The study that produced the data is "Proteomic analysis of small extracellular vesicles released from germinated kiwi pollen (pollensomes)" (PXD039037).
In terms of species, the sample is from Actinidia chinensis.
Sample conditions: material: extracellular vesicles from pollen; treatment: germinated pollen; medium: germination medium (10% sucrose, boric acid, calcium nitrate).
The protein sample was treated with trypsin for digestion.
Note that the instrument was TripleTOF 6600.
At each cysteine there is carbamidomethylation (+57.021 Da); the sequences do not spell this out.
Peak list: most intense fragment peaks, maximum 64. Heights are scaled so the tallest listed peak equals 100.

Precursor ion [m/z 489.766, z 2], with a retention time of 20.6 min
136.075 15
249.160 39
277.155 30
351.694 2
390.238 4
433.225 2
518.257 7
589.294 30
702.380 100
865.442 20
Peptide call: LYLANQEK
Confidence in the match: 99%
Mods: none | Intensity explained: 100% | Bond coverage: 4 of 7 | Stretches of unproven order: N5-K8
Annotation: 136.08 (Imm-Y), 249.16 (a2), 277.16 (b2), 351.69 (y6++), 390.24 (b3), 433.23 (y7++), 518.26 (y4), 589.29 (y5), 702.38 (y6), 865.44 (y7)